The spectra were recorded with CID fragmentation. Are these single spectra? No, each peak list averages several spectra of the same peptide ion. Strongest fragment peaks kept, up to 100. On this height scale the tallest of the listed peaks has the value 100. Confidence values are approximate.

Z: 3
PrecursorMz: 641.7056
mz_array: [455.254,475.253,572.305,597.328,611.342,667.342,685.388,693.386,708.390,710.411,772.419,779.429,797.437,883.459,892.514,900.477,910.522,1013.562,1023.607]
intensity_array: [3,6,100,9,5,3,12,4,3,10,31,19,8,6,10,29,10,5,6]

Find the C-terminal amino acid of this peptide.
R (arginine).

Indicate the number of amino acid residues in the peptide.
Residues: 20.

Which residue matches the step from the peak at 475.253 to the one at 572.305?
A difference of 97.052 is observed; it matches proline (P), residue mass 97.053.

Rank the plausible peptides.
* VAGLNAAISLIQSLPSAAAR (firm)

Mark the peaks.
y5 475.253; y6 572.305; y7 685.388; y8 772.419; y9 900.477; y10 1013.562; b5 455.254; b7 597.328; b8 710.411; b9 797.437; b10 910.522; b11 1023.607; y9-NH3 883.459; b8-NH3 693.386; b9-H2O 779.429; b10-H2O 892.514

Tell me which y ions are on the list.
y5, y6, y7, y8, y9 and y10.

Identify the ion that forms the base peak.
m/z 572.305 is labelled y6, which refers to the last 6 residues (PSAAAR), charge 1+.

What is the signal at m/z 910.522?
Peak at m/z 910.522, assigned b10: the first 10 residues (VAGLNAAISL), charge 1+.

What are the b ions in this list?
b5, b7, b8, b9, b10 and b11.